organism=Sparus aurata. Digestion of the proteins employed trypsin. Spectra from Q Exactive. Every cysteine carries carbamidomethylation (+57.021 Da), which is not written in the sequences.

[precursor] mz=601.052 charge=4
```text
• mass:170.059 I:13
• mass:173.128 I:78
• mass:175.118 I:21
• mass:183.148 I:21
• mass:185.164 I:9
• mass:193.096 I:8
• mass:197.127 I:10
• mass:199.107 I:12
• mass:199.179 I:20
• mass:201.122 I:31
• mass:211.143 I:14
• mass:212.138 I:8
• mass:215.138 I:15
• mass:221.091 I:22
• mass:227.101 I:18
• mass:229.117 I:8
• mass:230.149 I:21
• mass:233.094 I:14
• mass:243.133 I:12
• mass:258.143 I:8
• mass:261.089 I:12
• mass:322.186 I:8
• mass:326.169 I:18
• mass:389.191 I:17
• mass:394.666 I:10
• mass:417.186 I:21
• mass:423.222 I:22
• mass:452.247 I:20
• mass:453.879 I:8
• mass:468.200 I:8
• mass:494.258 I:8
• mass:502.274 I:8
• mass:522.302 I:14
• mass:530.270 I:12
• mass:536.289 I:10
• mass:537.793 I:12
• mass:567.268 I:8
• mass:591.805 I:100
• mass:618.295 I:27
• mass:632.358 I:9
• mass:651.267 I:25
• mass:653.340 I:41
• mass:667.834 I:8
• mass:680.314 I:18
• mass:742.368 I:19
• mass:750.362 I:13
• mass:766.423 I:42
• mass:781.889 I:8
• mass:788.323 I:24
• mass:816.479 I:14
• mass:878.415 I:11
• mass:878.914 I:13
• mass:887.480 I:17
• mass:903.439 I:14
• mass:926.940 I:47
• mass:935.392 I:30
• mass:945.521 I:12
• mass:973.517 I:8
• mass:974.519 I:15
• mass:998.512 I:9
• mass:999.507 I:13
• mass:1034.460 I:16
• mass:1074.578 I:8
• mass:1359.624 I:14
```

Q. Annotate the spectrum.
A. 175.12 (y1 +R), 651.27 (y5), 788.32 (y6 +H), 394.67 (y6^2), 935.39 (y7 +F), 468.20 (y7^2), 1034.46 (y8 +V), 567.27 (y9^2 +V), 1359.62 (y11 +PE), 680.31 (y11^2), 453.88 (y11^3), 878.42 (y15^2), 926.94 (y16^2 +P), 618.30 (y16^3), 221.09 (b2 +YG), 193.10 (a2), 258.14 (int. GVT), 326.17 (int. PLD), 423.22 (int. PPLD), 494.26 (int. PPLDA), 878.91 (y15^2 iso1)

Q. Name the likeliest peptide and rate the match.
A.
#1 YGVTKPPLDAPEVVFHCQMGR (99%)

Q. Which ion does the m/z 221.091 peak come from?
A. The identity of the m/z 221.091 peak is b2: the first 2 residues (YG), charge 1+.

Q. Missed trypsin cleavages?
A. There are none.

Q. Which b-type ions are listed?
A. b2.